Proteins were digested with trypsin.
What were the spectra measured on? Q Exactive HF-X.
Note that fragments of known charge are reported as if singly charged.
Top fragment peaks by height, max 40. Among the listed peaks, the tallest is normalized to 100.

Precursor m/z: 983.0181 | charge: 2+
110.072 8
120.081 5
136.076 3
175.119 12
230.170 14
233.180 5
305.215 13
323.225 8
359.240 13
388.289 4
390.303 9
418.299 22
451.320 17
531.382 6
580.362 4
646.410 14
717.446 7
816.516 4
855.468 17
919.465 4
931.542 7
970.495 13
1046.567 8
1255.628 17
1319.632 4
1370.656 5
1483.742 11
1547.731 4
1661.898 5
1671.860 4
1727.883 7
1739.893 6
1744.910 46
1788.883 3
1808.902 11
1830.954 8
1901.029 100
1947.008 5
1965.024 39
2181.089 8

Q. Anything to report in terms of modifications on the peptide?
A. Yes. Modification(s): a TMTpro tag on the N-terminus and oxidation on M8.

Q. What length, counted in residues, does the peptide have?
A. The peptide has 15 residues.

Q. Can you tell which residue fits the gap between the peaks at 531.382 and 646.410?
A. It works out to 115.028, which fits aspartate (D) (residue mass 115.027).

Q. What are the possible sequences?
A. [TMTpro]-LLDAVDDM[Oxidation]LANDIAR
Confidence: very strong

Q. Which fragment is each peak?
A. y1 175.119 | y3 359.240 | y8 919.465 | y12 1319.632 | y14 1547.731 | b1 418.299 | b2 531.382 | b3 646.410 | b4 717.446 | b5 816.516 | b6 931.542 | b7 1046.567 | y8-CH4SO 855.468 | y9-CH4SO 970.495 | y12-CH4SO 1255.628 | y13-CH4SO 1370.656 | y14-CH4SO 1483.742 | a1 390.303 | p 1965.024 | cleaved tag 305.215

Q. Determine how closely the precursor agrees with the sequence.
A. The calculated m/z equals 983.0177; accordingly, the error equals +0.4 ppm.

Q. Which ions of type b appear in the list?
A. b1, b2, b3, b4, b5, b6 and b7.

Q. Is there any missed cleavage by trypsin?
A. It has none.